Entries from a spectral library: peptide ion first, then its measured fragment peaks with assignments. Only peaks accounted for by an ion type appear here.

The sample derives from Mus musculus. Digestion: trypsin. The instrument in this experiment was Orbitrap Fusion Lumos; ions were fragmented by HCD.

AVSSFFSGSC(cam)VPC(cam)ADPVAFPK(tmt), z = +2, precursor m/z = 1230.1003
[120.0807, 1340] [imm. F]
[143.1177, 358] [a2]
[169.1334, 296] [int. VP-CO]
[171.1127, 463] [b2]
[197.1284, 244] [int. VP]
[207.1128, 278] [int. SF-CO]
[219.1128, 190] [int. AF]
[230.0955, 280] [int. PC(cam)-CO]
[230.1700, 1378] [whole tag]
[235.1076, 448] [int. SF]
[240.1341, 210] [b3-H2O]
[258.0908, 775] [int. PC(cam)]
[258.1447, 220] [b3]
[267.1490, 206] [int. FF-CO]
[268.1656, 594] [int. PVA]
[295.1441, 209] [int. FF]
[304.1292, 815] [int. SSF-H2O]
[322.1400, 340] [int. SSF]
[327.1663, 332] [b4-H2O]
[329.1279, 615] [int. PC(cam)A]
[347.1022, 426] [int. C(cam)AD]
[347.1386, 196] [int. SC(cam)V]
[364.1650, 217] [int. SFF-H2O]
[376.2759, 1731] [y1]
[382.1755, 284] [int. SFF]
[383.1926, 200] [int. ADPV]
[415.2338, 206] [int. PVAF]
[444.1549, 3335] [int. PC(cam)AD]
[469.2077, 278] [int. SSFF]
[473.3286, 10000] [y2]
[474.2348, 348] [b5-H2O]
[541.2079, 311] [int. PC(cam)ADP]
[602.3861, 225] [y3-H2O]
[620.3972, 2299] [y3]
[640.2758, 370] [int. PC(cam)ADPV]
[691.4344, 1844] [y4]
[790.5019, 240] [y5]
[887.5549, 3589] [y6]
[1002.5829, 306] [y7]
[1330.7013, 1063] [y10]
[1331.7062, 1272] [y10 isotope]
ID confidence: almost certain

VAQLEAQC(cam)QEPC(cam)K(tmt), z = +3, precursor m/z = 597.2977
[133.0429, 1418] [imm. C(cam)]
[143.1178, 748] [a2]
[171.1125, 608] [b2]
[200.1028, 1456] [int. AQ]
[214.1550, 410] [int. QL-CO]
[230.1699, 3289] [whole tag]
[240.0973, 299] [int. QE-H2O]
[242.1496, 371] [int. QL]
[243.1335, 815] [int. LE]
[258.1083, 486] [int. QE]
[289.0963, 1206] [int. QC(cam)]
[299.1714, 1683] [b3]
[311.1345, 440] [int. EAQ-H2O]
[313.1867, 378] [int. AQL]
[314.1707, 399] [int. LEA]
[317.1831, 1847] [y3 2+]
[329.1457, 349] [int. EAQ]
[376.2755, 4551] [y1]
[400.1281, 384] [int. C(cam)QE-H2O]
[412.2544, 452] [b4]
[418.1387, 458] [int. C(cam)QE]
[442.2295, 734] [int. AQLE]
[536.3062, 4080] [y2]
[541.2984, 728] [b5]
[612.3337, 324] [b6]
[633.3584, 10000] [y3]
[744.3900, 845] [y4-H2O]
[762.4011, 804] [y4]
ID confidence: almost certain

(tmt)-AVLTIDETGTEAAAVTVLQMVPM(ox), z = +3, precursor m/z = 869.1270
[166.0535, 1652] [y1]
[199.1078, 2027] [y2-CH4SO]
[230.1698, 811] [whole tag]
[242.1499, 757] [int. AAV]
[263.1062, 10000] [y2]
[513.3615, 1594] [b3]
[614.4090, 2462] [b4]
[709.4816, 950] [b5-H2O]
[727.4929, 2891] [b5]
[842.5173, 4064] [b6]
[971.5618, 2598] [b7]
[1072.6107, 2919] [b8]
[1129.6299, 958] [b9]
[1230.6719, 1705] [b10]
[1501.7988, 1144] [b13]
ID confidence: almost certain

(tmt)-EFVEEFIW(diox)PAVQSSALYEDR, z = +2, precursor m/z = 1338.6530
[120.0806, 435] [imm. F]
[136.0754, 434] [imm. Y]
[158.0923, 472] [y1-NH3]
[169.0969, 433] [int. PA]
[175.1187, 3281] [y1]
[230.1700, 3491] [whole tag]
[268.1653, 487] [int. PAV]
[273.1192, 622] [y2-NH3]
[290.1459, 1788] [y2]
[331.2177, 2791] [a1]
[359.2128, 6108] [b1]
[387.1666, 735] [int. W(diox)PA]
[396.2239, 540] [int. PAVQ]
[478.2863, 2229] [a2]
[486.2358, 343] [int. W(diox)PAV]
[505.2297, 343] [int. FVEE]
[506.2812, 7373] [b2]
[577.3547, 2007] [a3]
[582.2515, 887] [y4]
[605.3497, 4563] [b3]
[695.3360, 690] [y5]
[706.3980, 1279] [a4]
[734.3923, 7085] [b4]
[766.3734, 760] [y6]
[835.4398, 2223] [a5]
[845.4221, 398] [b5-H2O]
[853.4051, 1068] [y7]
[863.4345, 10000] [b5]
[940.4362, 1331] [y8]
[982.5084, 2864] [a6]
[1010.5030, 8647] [b6]
[1050.4834, 420] [y9-H2O]
[1051.4706, 784] [y9-NH3]
[1068.4940, 1614] [y9]
[1095.5939, 593] [a7]
[1123.5868, 3347] [b7]
[1167.5624, 982] [y10]
[1238.6002, 975] [y11]
[1313.6616, 1464] [a8]
[1317.6447, 633] [y12-H2O]
[1329.6521, 562] [p-H2O 2+]
[1335.6534, 8613] [y12]
[1341.6561, 4092] [b8]
[1509.7476, 745] [b10]
[1536.6960, 9824] [y13-NH3]
[1553.7236, 1471] [y13]
[1608.8152, 361] [b11]
[1666.8069, 1791] [y14]
[1813.8749, 1735] [y15]
[1924.9052, 348] [y16-H2O]
[1942.9154, 1318] [y16]
ID confidence: highly likely